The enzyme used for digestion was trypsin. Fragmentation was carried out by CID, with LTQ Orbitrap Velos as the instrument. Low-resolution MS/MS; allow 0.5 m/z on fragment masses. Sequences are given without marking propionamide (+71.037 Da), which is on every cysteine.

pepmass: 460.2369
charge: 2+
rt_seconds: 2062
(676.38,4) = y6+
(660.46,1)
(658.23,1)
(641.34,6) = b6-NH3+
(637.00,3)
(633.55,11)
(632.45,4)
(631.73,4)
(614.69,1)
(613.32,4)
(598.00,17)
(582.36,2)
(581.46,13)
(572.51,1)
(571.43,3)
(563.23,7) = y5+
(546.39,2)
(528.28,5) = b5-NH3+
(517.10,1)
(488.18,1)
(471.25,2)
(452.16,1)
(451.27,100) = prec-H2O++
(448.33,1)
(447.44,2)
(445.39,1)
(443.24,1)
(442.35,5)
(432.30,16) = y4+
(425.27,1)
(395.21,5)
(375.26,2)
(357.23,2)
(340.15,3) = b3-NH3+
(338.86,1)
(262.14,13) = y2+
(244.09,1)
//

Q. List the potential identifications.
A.
  QDLMGISR 0.99

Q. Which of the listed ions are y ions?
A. y2, y4, y5 and y6.